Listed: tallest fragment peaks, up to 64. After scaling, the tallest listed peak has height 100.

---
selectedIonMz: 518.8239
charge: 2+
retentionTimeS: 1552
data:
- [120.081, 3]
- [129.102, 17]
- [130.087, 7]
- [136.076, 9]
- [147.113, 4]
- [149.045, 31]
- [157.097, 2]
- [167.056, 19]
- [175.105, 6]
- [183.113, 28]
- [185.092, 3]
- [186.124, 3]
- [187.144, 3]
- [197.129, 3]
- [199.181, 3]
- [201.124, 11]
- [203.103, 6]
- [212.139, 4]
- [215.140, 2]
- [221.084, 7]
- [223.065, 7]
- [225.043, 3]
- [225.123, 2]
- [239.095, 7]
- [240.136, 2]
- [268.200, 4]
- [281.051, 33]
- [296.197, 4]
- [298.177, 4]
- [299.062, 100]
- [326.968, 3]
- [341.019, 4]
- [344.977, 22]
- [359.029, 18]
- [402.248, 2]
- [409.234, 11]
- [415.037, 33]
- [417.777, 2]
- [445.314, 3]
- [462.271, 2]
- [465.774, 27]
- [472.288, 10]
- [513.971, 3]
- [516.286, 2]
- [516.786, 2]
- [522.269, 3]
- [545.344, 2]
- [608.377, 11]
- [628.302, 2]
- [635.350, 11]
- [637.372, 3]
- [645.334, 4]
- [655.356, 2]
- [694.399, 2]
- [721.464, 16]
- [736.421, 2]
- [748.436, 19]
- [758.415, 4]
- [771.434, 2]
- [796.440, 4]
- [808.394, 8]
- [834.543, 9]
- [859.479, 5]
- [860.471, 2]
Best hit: TTILYK(cam)LK
Match confidence: very low, 35%
Annotated peaks: [(129.10, "y1-H2O"), (130.09, "y1-NH3"), (136.08, "imm. Y"), (147.11, "y1"), (175.11, "a2"), (185.09, "b2-H2O"), (203.10, "b2"), (298.18, "b3-H2O"), (417.78, "y6^2"), (445.31, "y3"), (608.38, "y4"), (721.46, "y5"), (834.54, "y6")]

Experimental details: The analysed material came from Homo sapiens. Sample details: strain: HEK293A; material: cell lysate immunoprecipitate; extract: S-protein agarose pull-down, SDS-PAGE gel slices, trypsin digest. Digestion of the proteins employed trypsin. Instrument = LTQ Orbitrap Elite; fragmentation = HCD.